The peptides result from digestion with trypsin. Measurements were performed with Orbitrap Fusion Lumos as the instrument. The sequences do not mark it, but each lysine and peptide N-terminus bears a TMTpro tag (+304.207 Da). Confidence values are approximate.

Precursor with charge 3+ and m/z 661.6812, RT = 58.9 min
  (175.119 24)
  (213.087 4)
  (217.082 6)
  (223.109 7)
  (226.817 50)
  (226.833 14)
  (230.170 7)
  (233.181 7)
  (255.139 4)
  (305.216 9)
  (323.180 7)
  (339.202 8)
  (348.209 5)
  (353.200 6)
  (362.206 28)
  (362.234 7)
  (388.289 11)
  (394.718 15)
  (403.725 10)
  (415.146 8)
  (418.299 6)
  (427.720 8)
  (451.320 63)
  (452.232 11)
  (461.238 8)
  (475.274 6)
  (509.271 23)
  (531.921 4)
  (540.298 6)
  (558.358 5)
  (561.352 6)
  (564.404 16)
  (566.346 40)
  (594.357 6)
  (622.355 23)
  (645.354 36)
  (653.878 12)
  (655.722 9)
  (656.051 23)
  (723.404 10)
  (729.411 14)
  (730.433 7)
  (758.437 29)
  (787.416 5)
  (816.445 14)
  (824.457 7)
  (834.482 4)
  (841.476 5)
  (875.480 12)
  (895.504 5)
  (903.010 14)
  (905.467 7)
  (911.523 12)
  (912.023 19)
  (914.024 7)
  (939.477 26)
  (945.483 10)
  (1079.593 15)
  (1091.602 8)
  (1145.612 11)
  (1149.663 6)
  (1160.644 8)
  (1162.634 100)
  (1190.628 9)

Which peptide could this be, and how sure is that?
GM[+15.9949]LTTDVESYDK (very high, 99%)

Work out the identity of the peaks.
| m/z | ion |
|---|---|
| 451.320 | y1 |
| 566.346 | y2 |
| 729.411 | y3 |
| 816.445 | y4 |
| 945.483 | y5 |
| 362.234 | b1 |
| 509.271 | b2 |
| 622.355 | b3 |
| 723.404 | b4 |
| 824.457 | b5 |
| 939.477 | b6 |
| 558.358 | b3-CH4SO |
| 875.480 | b6-CH4SO |
| 1190.628 | b9-CH4SO |
| 594.357 | a3 |
| 305.216 | intact tag |

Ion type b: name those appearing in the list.
b1, b2, b3, b4, b5 and b6.

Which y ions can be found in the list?
y1, y2, y3, y4 and y5.

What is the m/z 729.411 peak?
m/z 729.411 = y3; the last 3 residues (YDK), charge 1+.

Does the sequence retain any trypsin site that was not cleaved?
It has none.